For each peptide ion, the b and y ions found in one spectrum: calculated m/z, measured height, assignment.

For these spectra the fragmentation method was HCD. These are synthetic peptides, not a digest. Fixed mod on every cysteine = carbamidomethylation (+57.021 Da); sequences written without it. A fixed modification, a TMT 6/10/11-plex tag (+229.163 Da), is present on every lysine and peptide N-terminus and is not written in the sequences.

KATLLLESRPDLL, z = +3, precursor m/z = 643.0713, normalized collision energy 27
132.102	5	y1
245.186	2	y2
294.218	14	b1++
329.736	14	b2++
380.260	40	b3++
436.802	51	b4++
457.266	7	y4
493.344	81	b5++
549.886	51	b6++
613.367	2	y5
614.407	100	b7++
657.924	7	b8++
700.399	47	y6
735.974	9	b9++
829.441	14	y7
898.556	2	b12++
942.525	19	y8
1055.609	9	y9
1168.694	5	y10

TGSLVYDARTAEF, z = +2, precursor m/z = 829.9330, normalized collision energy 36
166.086	2	y1
295.129	1	y2
331.218	12	b1
388.239	5	b2
475.271	15	b3
588.355	24	b4
596.830	9	b9++
623.315	3	y5
647.354	1	b10++
682.872	3	b11++
687.424	28	b5
694.352	100	y6
747.393	14	b12++
809.379	3	y7
850.487	8	b6
965.514	54	b7
972.442	5	y8
1036.551	4	b8
1071.510	5	y9
1184.595	2	y10
1271.627	2	y11
1328.648	7	y12

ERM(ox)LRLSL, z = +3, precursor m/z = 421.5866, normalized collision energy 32
132.102	100	y1
219.134	100	y2
258.161	100	b2++
488.319	50	y4
522.813	50	b6++